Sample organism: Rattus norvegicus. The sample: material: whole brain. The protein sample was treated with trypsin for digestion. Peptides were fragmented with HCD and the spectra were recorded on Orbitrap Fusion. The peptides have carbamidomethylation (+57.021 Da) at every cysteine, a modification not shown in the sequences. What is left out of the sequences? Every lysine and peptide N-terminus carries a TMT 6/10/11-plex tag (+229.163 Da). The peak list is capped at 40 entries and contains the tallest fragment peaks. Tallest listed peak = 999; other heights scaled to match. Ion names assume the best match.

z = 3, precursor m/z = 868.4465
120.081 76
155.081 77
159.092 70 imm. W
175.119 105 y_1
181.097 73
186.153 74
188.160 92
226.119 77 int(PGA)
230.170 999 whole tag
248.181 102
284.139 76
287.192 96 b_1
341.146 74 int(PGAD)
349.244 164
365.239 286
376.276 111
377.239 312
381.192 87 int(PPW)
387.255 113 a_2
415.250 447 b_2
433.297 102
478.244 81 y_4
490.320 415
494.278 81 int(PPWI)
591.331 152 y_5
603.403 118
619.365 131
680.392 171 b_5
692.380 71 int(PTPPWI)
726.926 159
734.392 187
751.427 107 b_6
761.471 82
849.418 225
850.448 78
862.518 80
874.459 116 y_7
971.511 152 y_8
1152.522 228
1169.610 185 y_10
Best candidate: GQPPAATGPGADGQPTPPWITMAR (confidence 0.90)
Modifications: only the fixed ones
Chemical formula: C112[13C]4H180N31[15N]O34S
Error: +0.5 ppm
Intensity explained: 50%
Backbone bonds with an ion: 10 of 23
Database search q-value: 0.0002
Measured neutral mass: 2602.318 Da
Stretches of unproven order: P3-A5, T7-Q14, P15-T16, P18-W19, T21-A23